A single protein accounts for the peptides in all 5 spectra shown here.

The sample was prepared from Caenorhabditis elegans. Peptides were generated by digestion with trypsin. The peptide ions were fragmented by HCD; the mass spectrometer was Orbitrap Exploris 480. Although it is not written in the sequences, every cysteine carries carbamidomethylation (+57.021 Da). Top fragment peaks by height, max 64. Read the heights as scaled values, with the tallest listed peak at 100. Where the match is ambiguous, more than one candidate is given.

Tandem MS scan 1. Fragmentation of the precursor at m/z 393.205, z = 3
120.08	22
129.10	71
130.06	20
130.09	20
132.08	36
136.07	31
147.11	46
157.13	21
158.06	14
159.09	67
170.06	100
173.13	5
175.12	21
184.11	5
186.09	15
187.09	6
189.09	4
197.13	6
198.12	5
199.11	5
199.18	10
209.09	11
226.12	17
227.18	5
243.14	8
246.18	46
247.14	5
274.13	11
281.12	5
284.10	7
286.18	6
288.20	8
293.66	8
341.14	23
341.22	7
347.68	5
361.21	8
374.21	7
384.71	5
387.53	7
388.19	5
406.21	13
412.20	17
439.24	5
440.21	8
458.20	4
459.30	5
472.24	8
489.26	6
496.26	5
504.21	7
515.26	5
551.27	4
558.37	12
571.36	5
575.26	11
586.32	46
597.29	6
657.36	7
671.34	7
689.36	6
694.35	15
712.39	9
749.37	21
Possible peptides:
#1 WNKYPQDVK: 0.99
Assignments:
120.08	22	unassigned
129.10	71	y1-H2O
130.06	20	unassigned
130.09	20	y1-NH3
132.08	36	unassigned
136.07	31	imm. Y
147.11	46	y1
157.13	21	unassigned
158.06	14	unassigned
159.09	67	imm. W
170.06	100	unassigned
173.13	5	unassigned
175.12	21	unassigned
184.11	5	unassigned
186.09	15	unassigned
187.09	6	unassigned
189.09	4	unassigned
197.13	6	unassigned
198.12	5	unassigned
199.11	5	unassigned
199.18	10	unassigned
209.09	11	unassigned
226.12	17	unassigned
227.18	5	unassigned
243.14	8	unassigned
246.18	46	y2
247.14	5	unassigned
274.13	11	unassigned
281.12	5	unassigned
284.10	7	b2-NH3
286.18	6	unassigned
288.20	8	unassigned
293.66	8	y5++
341.14	23	int. PQD
341.22	7	unassigned
347.68	5	unassigned
361.21	8	y3
374.21	7	unassigned
384.71	5	unassigned
387.53	7	prec-NH3+++
388.19	5	unassigned
406.21	13	int. NKY
412.20	17	b3-NH3
439.24	5	y7++
440.21	8	int. PQDV
458.20	4	b7-NH3++
459.30	5	unassigned
472.24	8	y4-NH3
489.26	6	y4
496.26	5	y8++
504.21	7	int. YPQD
515.26	5	unassigned
551.27	4	unassigned
558.37	12	unassigned
571.36	5	unassigned
575.26	11	b4-NH3
586.32	46	y5
597.29	6	unassigned
657.36	7	unassigned
671.34	7	unassigned
689.36	6	unassigned
694.35	15	unassigned
712.39	9	unassigned
749.37	21	y6

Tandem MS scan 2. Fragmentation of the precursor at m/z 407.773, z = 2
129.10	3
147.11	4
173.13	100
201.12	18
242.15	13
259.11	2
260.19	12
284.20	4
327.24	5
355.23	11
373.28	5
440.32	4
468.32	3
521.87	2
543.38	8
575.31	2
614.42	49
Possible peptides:
#1 SLAGLLLK: 0.98
Assignments:
129.10	3	y1-H2O
147.11	4	y1
173.13	100	a2
201.12	18	b2
242.15	13	int. LAG
259.11	2	unassigned
260.19	12	y2
284.20	4	int. GLL
327.24	5	unassigned
355.23	11	int. LAGL
373.28	5	y3
440.32	4	unassigned
468.32	3	unassigned
521.87	2	unassigned
543.38	8	y5
575.31	2	unassigned
614.42	49	y6

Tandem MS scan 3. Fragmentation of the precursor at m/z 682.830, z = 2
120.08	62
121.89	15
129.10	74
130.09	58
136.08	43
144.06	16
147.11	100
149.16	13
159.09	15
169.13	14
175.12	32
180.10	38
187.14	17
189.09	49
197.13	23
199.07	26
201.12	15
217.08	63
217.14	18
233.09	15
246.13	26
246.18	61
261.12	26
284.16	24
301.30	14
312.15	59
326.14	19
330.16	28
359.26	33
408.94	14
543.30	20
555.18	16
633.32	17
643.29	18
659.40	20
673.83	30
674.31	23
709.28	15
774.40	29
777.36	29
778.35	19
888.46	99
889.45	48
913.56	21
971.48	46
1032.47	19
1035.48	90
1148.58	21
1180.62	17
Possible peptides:
#1 DTLM(+15.99)NDNWLVK: 0.99
Assignments:
120.08	62	unassigned
121.89	15	unassigned
129.10	74	y1-H2O
130.09	58	y1-NH3
136.08	43	unassigned
144.06	16	unassigned
147.11	100	y1
149.16	13	unassigned
159.09	15	imm. W
169.13	14	unassigned
175.12	32	unassigned
180.10	38	unassigned
187.14	17	unassigned
189.09	49	a2
197.13	23	unassigned
199.07	26	b2-H2O
201.12	15	unassigned
217.08	63	b2
217.14	18	unassigned
233.09	15	unassigned
246.13	26	unassigned
246.18	61	y2
261.12	26	int. LM(+15.99)
284.16	24	unassigned
301.30	14	unassigned
312.15	59	b3-H2O
326.14	19	unassigned
330.16	28	b3
359.26	33	y3
408.94	14	unassigned
543.30	20	unassigned
555.18	16	unassigned
633.32	17	unassigned
643.29	18	unassigned
659.40	20	y5
673.83	30	prec-H2O++
674.31	23	prec-NH3++
709.28	15	unassigned
774.40	29	y6
777.36	29	unassigned
778.35	19	unassigned
888.46	99	y7
889.45	48	unassigned
913.56	21	unassigned
971.48	46	unassigned
1032.47	19	unassigned
1035.48	90	y8
1148.58	21	y9
1180.62	17	unassigned

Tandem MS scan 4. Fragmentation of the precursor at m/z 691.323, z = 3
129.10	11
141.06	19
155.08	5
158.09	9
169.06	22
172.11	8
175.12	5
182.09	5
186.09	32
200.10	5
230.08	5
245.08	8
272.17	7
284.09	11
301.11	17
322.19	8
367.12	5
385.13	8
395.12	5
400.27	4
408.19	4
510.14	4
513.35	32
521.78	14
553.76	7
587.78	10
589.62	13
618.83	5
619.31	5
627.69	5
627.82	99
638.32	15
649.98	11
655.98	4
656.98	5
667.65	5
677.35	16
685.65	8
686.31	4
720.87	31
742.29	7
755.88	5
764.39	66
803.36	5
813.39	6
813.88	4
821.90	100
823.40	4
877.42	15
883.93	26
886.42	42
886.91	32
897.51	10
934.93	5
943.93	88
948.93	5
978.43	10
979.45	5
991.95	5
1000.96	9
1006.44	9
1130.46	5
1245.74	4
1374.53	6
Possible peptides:
#1 ANDEDSSVPDREEDIKPR: 0.99
Assignments:
129.10	11	unassigned
141.06	19	unassigned
155.08	5	unassigned
158.09	9	a2
169.06	22	b2-NH3
172.11	8	unassigned
175.12	5	y1
182.09	5	unassigned
186.09	32	b2
200.10	5	unassigned
230.08	5	int. ND
245.08	8	int. DE
272.17	7	y2
284.09	11	b3-NH3
301.11	17	b3
322.19	8	unassigned
367.12	5	unassigned
385.13	8	unassigned
395.12	5	unassigned
400.27	4	y3
408.19	4	unassigned
510.14	4	unassigned
513.35	32	y4
521.78	14	y8++
553.76	7	unassigned
587.78	10	unassigned
589.62	13	unassigned
618.83	5	unassigned
619.31	5	y10-NH3++
627.69	5	unassigned
627.82	99	y10++
638.32	15	unassigned
649.98	11	unassigned
655.98	4	unassigned
656.98	5	unassigned
667.65	5	unassigned
677.35	16	y11++
685.65	8	prec-NH3+++
686.31	4	unassigned
720.87	31	y12++
742.29	7	int. PDREED
755.88	5	y13-NH3++
764.39	66	y13++
803.36	5	unassigned
813.39	6	y14-NH3++
813.88	4	unassigned
821.90	100	y14++
823.40	4	unassigned
877.42	15	y15-H2O++
883.93	26	unassigned
886.42	42	y15++
886.91	32	unassigned
897.51	10	unassigned
934.93	5	y16-H2O++
943.93	88	y16++
948.93	5	unassigned
978.43	10	unassigned
979.45	5	unassigned
991.95	5	y17-H2O++
1000.96	9	y17++
1006.44	9	unassigned
1130.46	5	unassigned
1245.74	4	unassigned
1374.53	6	unassigned

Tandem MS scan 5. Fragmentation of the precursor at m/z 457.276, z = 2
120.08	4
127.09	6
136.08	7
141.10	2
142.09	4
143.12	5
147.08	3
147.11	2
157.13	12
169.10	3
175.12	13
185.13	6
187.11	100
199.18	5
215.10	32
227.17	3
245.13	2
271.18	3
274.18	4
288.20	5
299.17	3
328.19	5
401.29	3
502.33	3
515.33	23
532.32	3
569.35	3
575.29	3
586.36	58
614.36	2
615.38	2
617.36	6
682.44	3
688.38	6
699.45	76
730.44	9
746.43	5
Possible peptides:
#1 DVLANLLR: 0.99
Assignments:
120.08	4	unassigned
127.09	6	unassigned
136.08	7	unassigned
141.10	2	unassigned
142.09	4	unassigned
143.12	5	unassigned
147.08	3	unassigned
147.11	2	unassigned
157.13	12	int. LA-CO
169.10	3	unassigned
175.12	13	y1
185.13	6	int. LA
187.11	100	a2
199.18	5	int. LL-CO
215.10	32	b2
227.17	3	int. LL
245.13	2	unassigned
271.18	3	y2-NH3
274.18	4	unassigned
288.20	5	y2
299.17	3	int. LAN
328.19	5	b3
401.29	3	y3
502.33	3	unassigned
515.33	23	y4
532.32	3	unassigned
569.35	3	unassigned
575.29	3	unassigned
586.36	58	y5
614.36	2	unassigned
615.38	2	unassigned
617.36	6	unassigned
682.44	3	unassigned
688.38	6	unassigned
699.45	76	y6
730.44	9	unassigned
746.43	5	unassigned

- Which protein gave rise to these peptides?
  Importin N-terminal domain-containing protein (imb-2, A0A131MBF9).

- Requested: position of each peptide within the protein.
  SLAGLLLK (65-72), WNKYPQDVK (79-87), ANDEDSSVPDREEDIKPR (315-332), DTLMNDNWLVK (394-404), DVLANLLR (472-479).

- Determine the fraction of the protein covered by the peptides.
  6% (54 of 889 residues).